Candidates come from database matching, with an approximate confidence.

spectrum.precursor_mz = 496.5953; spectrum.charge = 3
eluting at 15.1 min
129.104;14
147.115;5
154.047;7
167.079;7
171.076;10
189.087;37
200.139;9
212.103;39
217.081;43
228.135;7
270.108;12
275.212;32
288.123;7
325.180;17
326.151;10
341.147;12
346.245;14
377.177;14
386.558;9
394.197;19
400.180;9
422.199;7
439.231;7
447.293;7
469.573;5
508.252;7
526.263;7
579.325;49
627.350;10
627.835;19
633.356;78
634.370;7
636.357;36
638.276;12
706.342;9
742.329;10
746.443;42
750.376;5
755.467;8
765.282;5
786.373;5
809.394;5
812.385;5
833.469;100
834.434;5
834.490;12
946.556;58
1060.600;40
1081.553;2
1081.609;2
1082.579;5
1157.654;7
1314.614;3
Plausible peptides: {"SENPNLSIGETAKK": "near certain"}
Modifications: none
Formula: C62H106N18O24
Calculated mass: 1486.7627 Da
Mass error: +0.9 ppm
Protein match: High mobility group protein B2 (LOC109066337, A0A8C2HEQ5)
Position in protein: 139-152
Protein's organism: Cyprinus carpio
Neutral mass: 1486.764 Da
Stretches of unproven order: S1-E2, G9-E10
Matched peaks: 129.104: y1-18; 147.115: y1; 189.087: a2; 200.139: internal AK; 212.103: internal NP; 217.081: b2; 228.135: internal NL; 275.212: y2; 341.147: internal ENP; 346.245: y3; 386.558: y11^3+; 439.231: internal NPNL; 447.293: y4; 579.325: y11^2+; 627.350: y12-18^2+; 627.835: y12-17^2+; 633.356: y6; 636.357: y12^2+; 638.276: b6-17; 742.329: b7; 746.443: y7; 833.469: y8; 946.556: y9; 1060.600: y10; 1157.654: y11

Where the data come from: The sample comes from Cyprinus carpio. Recorded for this sample: material: skin mucus; treatment: non-exposed control; group: non-exposed control. The digesting enzyme was trypsin. Measurements were performed with TripleTOF 5600 as the instrument.